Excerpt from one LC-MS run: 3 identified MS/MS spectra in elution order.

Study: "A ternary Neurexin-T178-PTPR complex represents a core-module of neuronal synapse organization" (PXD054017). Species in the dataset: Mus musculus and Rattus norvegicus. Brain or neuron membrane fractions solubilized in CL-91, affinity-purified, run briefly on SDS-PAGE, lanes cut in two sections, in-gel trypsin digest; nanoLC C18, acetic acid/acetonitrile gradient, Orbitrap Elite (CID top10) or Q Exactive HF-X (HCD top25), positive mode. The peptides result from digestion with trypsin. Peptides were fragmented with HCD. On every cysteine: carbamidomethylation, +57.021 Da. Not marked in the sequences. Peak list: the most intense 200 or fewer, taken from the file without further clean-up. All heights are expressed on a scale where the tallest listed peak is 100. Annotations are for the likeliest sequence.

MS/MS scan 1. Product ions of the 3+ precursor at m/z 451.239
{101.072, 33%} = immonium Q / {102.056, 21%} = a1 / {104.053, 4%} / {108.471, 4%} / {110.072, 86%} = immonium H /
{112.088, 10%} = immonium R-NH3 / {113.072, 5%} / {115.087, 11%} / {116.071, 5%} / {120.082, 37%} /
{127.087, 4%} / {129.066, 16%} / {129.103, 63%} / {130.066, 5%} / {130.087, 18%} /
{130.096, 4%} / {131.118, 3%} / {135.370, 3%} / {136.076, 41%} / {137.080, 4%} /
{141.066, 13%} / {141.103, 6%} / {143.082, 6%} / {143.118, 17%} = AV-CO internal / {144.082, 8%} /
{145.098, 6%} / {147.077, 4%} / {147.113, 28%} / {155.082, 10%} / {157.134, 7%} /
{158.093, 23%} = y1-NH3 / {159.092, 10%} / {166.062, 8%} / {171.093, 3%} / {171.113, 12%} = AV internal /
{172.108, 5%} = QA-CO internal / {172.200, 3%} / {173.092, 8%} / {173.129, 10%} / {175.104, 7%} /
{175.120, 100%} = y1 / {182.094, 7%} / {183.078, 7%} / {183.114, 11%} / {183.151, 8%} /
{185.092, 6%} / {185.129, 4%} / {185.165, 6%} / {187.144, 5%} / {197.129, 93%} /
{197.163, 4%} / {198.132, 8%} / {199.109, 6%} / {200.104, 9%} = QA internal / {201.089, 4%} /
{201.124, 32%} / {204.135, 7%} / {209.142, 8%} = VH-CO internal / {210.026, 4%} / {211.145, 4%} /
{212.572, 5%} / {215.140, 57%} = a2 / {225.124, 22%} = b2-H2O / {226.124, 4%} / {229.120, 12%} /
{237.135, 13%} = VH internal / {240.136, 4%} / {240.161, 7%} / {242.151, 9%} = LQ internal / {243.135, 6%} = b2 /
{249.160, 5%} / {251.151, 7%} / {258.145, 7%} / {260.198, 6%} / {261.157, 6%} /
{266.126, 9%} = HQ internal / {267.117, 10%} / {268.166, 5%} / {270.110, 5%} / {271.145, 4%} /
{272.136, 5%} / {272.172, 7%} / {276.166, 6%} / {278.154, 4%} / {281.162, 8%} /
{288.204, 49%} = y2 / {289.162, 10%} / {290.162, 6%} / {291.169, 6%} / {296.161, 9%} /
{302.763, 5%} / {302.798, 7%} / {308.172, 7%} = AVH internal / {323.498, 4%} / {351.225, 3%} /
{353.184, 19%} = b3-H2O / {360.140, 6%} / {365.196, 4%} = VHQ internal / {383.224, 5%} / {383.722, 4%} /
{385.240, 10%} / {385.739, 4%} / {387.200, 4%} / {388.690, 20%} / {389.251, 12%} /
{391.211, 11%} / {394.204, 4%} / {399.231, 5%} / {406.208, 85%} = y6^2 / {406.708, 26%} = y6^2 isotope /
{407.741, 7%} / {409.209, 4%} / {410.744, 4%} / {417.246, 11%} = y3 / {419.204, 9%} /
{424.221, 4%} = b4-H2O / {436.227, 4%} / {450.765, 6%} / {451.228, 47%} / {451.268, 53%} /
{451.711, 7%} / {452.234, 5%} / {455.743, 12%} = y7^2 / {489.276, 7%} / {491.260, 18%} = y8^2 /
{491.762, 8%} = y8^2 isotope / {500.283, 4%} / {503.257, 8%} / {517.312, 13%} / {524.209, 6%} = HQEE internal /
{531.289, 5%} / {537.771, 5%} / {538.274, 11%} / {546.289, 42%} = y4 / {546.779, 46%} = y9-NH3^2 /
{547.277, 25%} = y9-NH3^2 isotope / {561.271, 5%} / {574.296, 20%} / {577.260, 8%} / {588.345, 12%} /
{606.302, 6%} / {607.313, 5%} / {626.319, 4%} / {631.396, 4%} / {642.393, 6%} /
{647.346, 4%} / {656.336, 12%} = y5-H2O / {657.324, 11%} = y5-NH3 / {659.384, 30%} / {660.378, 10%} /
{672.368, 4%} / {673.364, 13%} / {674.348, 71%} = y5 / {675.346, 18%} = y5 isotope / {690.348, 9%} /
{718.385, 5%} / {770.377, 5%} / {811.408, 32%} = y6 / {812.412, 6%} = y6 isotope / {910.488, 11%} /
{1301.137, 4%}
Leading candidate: ELQAVHQEELR
Est. probability: 0.99
Close rivals: none
Elemental formula: C57H94N18O20; Monoisotopic mass: 1350.6892 Da; Observed mass: 1350.695 Da

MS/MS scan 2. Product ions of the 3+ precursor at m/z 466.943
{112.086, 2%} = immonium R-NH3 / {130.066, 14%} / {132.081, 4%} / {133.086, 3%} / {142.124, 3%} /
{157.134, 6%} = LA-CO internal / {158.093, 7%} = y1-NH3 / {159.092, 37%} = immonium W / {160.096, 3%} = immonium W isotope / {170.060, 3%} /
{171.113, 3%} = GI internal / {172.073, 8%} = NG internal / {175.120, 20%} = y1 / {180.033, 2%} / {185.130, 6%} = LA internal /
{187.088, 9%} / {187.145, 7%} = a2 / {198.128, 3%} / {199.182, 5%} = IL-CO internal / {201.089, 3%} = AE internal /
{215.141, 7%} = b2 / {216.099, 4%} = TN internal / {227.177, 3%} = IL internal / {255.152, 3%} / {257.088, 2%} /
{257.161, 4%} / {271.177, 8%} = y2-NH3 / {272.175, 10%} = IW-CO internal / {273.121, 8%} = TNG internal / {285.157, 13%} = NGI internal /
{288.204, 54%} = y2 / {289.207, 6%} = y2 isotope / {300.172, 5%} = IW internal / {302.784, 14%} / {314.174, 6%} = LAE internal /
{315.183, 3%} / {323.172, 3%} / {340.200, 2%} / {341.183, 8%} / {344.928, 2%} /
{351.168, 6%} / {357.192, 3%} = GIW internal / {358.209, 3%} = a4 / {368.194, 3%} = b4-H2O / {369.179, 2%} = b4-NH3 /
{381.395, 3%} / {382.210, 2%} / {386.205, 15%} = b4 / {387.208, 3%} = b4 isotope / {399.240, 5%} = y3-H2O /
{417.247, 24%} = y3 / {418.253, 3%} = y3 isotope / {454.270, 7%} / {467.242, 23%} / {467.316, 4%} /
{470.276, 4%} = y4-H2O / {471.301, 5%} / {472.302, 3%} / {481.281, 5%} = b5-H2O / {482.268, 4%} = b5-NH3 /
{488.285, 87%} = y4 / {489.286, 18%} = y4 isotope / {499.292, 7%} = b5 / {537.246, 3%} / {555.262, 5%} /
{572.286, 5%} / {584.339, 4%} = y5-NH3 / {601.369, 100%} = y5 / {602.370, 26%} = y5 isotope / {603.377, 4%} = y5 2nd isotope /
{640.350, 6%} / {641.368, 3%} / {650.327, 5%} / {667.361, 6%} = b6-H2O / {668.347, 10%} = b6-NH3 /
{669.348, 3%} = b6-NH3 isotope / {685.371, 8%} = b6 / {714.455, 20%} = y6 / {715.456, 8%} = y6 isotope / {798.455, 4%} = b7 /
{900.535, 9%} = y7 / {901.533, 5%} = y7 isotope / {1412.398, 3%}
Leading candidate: LTNGIWILAELR
Est. probability: 0.99
Close rivals: none
Elemental formula: C65H107N17O17; Monoisotopic mass: 1397.8031 Da; Observed mass: 1397.807 Da

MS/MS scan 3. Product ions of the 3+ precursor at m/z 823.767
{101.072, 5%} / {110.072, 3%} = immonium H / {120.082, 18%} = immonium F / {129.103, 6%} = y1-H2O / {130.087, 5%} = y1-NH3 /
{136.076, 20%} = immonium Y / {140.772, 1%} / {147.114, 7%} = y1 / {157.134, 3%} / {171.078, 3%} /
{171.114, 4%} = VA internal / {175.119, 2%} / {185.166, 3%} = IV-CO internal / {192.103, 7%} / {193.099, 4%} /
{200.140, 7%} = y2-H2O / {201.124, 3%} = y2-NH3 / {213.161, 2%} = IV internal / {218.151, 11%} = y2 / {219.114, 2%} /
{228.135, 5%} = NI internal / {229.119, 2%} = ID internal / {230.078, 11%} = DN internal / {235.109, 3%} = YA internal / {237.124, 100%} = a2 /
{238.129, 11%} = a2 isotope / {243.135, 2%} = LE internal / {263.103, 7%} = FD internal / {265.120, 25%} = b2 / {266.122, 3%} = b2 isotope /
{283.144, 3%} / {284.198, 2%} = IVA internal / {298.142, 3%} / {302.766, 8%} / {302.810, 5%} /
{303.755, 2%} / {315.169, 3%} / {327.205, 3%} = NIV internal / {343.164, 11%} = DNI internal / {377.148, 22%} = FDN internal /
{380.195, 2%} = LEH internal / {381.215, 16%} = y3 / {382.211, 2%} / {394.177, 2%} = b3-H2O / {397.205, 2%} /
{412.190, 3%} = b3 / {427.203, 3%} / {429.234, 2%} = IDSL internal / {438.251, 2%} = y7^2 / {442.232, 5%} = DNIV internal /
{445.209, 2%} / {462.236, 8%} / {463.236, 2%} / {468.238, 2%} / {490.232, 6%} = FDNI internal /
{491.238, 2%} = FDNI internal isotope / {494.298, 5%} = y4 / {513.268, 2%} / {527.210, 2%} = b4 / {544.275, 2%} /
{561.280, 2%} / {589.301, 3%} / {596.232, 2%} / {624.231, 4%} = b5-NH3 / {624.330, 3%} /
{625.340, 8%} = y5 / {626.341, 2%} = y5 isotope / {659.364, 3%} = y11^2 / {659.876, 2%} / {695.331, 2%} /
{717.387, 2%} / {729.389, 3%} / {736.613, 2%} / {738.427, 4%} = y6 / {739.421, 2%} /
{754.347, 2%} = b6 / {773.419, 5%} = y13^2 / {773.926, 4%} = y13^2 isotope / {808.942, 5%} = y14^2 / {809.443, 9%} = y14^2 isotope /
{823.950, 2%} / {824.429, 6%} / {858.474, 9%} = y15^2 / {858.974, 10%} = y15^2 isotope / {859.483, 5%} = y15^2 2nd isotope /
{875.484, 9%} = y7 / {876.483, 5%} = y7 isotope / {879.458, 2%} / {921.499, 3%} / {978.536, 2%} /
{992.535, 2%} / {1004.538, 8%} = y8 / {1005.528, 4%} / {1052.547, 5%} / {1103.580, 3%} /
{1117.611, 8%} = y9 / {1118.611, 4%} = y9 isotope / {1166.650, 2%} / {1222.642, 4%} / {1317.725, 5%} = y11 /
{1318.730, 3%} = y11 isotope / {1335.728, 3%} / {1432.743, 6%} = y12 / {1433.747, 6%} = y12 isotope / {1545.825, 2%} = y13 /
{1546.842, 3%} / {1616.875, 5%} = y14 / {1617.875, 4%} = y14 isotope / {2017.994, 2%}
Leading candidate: TYFDNIVAIDSLLEHIMIYAK
Est. probability: 0.99
Close rivals: none
Elemental formula: C115H177N25O33S; Monoisotopic mass: 2468.2661 Da; Observed mass: 2468.279 Da